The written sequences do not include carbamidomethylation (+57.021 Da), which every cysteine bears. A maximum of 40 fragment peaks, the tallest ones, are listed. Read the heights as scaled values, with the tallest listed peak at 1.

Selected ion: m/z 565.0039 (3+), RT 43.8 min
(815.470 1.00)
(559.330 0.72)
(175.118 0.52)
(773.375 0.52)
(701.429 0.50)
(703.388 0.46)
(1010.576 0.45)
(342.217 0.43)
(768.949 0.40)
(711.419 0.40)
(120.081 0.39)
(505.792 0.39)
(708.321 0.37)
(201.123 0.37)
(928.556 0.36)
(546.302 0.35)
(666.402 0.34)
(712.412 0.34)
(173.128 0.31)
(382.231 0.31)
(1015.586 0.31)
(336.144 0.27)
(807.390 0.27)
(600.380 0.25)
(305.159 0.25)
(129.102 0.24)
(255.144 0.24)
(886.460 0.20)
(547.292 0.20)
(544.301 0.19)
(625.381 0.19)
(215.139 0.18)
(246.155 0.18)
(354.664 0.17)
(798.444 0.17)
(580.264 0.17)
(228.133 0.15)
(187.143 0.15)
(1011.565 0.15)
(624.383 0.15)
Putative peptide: RILSGRPPLGFLNPR
Match confidence: probable
Competing matches: none
PTMs: none | Elemental formula: C77H129N25O18 | Calculated monoisotopic mass: 1691.9947 Da | Bond coverage: 6 of 14 | Protein: Tripeptidyl-peptidase 1 (TPP1, O14773) | Residues: 492-506
Fragment ions: 120.081 = Imm-F; 173.128 = internal-LS-CO; 175.118 = y1; 201.123 = internal-LS; 228.133 = internal-LN; 255.144 = y2-NH3; 342.217 = b6++; 382.231 = b7-NH3++; 505.792 = y9++; 559.330 = precursor-NH3+++; 666.402 = b6-NH3; 703.388 = y6; 711.419 = b13++; 712.412 = y13++; 768.949 = y14++; 1010.576 = y9

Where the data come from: This one is from Homo sapiens. The fragments were produced by HCD.